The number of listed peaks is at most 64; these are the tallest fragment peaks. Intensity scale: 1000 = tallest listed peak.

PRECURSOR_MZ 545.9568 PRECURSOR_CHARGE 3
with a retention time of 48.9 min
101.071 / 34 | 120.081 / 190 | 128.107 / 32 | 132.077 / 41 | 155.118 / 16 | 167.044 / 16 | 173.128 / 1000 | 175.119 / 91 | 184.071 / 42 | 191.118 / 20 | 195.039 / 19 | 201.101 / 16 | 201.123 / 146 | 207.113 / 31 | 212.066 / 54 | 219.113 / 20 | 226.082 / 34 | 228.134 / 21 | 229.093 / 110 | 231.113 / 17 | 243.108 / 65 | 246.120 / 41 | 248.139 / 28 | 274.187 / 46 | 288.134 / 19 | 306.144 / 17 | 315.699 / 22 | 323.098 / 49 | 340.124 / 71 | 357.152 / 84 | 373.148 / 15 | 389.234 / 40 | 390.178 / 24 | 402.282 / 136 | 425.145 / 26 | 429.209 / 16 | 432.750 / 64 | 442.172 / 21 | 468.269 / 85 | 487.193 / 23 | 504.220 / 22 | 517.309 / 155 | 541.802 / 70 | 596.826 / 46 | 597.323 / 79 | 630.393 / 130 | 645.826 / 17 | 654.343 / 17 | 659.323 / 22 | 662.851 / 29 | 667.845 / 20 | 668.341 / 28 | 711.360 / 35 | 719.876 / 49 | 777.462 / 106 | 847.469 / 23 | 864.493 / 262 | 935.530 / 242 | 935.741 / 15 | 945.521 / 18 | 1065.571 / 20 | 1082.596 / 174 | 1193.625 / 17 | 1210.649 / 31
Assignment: unassigned
Observed mass: 1634.849 Da

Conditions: The sample material stems from Mus musculus. Experimental condition: material: primary hepatocytes; genotype: overexpression of human CHCHD2 (adenovirus); extract: co-immunoprecipitation eluate. Proteolytic enzyme: trypsin. Spectra from Q Exactive HF.